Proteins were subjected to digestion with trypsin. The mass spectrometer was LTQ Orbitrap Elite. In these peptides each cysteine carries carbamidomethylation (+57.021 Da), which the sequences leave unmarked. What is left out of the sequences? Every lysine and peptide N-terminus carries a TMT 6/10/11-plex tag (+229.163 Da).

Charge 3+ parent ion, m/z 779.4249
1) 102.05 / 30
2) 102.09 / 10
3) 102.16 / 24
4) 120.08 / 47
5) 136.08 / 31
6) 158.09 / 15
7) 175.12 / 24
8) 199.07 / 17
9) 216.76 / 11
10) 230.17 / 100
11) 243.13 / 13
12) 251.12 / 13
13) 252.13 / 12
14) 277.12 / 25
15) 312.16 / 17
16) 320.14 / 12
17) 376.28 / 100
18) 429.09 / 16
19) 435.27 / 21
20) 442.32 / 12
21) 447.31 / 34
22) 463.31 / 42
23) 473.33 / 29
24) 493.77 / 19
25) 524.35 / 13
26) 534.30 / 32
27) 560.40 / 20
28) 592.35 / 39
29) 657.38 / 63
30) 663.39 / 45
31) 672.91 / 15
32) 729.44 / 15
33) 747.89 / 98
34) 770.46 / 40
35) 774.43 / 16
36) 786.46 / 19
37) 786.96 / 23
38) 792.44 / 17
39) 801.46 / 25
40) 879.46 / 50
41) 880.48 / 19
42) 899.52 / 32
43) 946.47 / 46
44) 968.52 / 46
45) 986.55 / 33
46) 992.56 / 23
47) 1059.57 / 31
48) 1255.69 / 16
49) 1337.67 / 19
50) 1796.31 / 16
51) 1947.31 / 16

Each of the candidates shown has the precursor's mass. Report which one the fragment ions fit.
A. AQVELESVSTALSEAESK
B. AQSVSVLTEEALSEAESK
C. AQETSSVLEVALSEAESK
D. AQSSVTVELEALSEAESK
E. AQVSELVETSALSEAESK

A. Count the b and y ions that match: 11 for A, 8 for B, 7 for C, 7 for D and 7 for E.

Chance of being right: 99%
Labelled peaks:
376.28	y1 +K
463.31	y2 +S
592.35	y3 +E
663.39	y4 +A
792.44	y5 +E
879.46	y6 +S
992.56	y7 +L
657.38	b4
770.46	b5 +L
899.52	b6 +E
986.55	b7 +S
774.43	y5-H2O
968.52	b7-H2O
1255.69	b10-H2O
102.05	imm E
230.17	tag ion